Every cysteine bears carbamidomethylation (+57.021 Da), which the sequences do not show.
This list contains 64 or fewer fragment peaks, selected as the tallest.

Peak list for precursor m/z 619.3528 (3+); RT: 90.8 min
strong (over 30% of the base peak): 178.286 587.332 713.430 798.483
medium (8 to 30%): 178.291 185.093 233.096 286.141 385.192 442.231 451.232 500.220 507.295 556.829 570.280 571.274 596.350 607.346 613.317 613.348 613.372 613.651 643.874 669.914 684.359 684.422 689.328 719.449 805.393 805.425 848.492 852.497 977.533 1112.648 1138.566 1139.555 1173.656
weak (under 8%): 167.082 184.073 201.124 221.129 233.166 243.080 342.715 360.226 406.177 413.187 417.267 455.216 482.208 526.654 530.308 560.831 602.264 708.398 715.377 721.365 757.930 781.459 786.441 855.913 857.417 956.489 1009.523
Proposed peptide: EMGLSLIFIAHDLAVVK, good, 90%
Modifications: none
Molecular formula: C86H142N20O23S
Theoretical neutral mass: 1855.0277 Da
Precursor mass error: +4.8 ppm
Bond coverage: 7 of 16
Organism: Escherichia coli
Precursor neutral mass: 1855.037 Da
Fragment matches: y7 at 781.459, y8 at 852.497, y10 at 1112.648, y10 2+ at 556.829, y11 2+ at 613.372, y12 2+ at 669.914, y13 2+ at 713.430, y15 2+ at 798.483, b2-H2O at 243.080, b4-H2O at 413.187, b5-H2O at 500.220, a2 at 233.096, parent-H2O 3+ at 613.348

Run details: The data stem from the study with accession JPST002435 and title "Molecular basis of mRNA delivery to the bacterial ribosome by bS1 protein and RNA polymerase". The sample comes from Escherichia coli. Sample details: fraction: peptide SEC fraction 8. Proteins were cut into peptides with trypsin. The instrument was Orbitrap Fusion Lumos, and the fragmentation method was HCD.